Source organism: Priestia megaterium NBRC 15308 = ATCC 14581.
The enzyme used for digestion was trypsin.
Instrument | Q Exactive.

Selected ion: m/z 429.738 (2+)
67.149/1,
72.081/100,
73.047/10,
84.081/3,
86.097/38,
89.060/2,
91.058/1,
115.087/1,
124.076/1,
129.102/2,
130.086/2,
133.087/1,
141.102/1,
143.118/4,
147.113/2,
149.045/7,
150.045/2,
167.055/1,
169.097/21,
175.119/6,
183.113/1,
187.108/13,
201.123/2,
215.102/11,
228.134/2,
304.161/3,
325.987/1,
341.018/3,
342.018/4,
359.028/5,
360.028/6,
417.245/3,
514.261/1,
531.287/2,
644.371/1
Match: VDLNLER (confidence 0.98)
PTMs: none | Theoretical neutral mass: 857.4607 Da
Peak assignments: y1 (175.119); y2 (304.161); y3 (417.245); y4 (531.287); y5 (644.371); b2 (215.102); y4-NH3 (514.261); a2 (187.108); LN internal (228.134); immonium V (72.081); immonium L/I (86.097)